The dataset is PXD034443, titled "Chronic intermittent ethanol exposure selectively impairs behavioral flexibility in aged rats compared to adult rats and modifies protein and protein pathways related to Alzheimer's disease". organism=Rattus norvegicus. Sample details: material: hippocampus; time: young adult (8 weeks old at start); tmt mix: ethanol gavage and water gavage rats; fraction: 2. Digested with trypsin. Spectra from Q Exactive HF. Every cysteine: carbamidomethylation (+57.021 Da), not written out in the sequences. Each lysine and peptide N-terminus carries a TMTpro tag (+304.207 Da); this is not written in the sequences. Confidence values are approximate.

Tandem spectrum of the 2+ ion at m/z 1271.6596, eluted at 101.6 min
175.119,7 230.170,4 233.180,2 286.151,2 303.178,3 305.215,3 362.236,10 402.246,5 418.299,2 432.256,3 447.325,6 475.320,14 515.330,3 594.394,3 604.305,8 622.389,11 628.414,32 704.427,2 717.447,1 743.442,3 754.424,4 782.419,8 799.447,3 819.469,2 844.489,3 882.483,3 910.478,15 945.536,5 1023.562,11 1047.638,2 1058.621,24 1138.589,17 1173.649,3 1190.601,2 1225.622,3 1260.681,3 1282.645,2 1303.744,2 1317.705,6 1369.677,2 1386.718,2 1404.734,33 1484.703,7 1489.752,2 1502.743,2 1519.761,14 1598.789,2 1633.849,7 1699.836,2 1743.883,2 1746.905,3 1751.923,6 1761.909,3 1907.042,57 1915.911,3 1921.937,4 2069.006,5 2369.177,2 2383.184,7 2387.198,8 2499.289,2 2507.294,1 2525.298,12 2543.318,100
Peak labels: 175.119 [y1], 303.178 [y2], 402.246 [y3], 515.330 [y4], 628.414 [y5], 743.442 [y6], 844.489 [y7], 945.536 [y8], 1058.621 [y9], 1173.649 [y10], 1260.681 [y11], 1317.705 [y12], 1404.734 [y13], 1519.761 [y14], 362.236 [b1], 475.320 [b2], 622.389 [b3], 782.419 [b4], 910.478 [b5], 1023.562 [b6], 1138.589 [b7], 1225.622 [b8], 1282.645 [b9], 1369.677 [b10], 1484.703 [b11], 286.151 [y2-NH3], 1386.718 [y13-H2O], 1502.743 [y14-NH3], 1743.883 [y16-NH3], 447.325 [a2], 594.394 [a3], 754.424 [a4], 882.483 [a5], 305.215 [cleaved tag]
Top candidate: GIFCQIDSGSDLTTDLIVQR
Conf.: 99%
Lower-ranked matches: none close
Formula: C103[13C]7H181N27[15N]2O37S
Precursor mass error: -0.9 ppm
Explained intensity: 51%
Bonds covered: 19 of 19
Protein match: Ethanolamine-phosphate cytidylyltransferase (Pcyt2, O88637)
Location: 347-366
Protein's organism: Rattus norvegicus
Precursor neutral mass: 2541.305 Da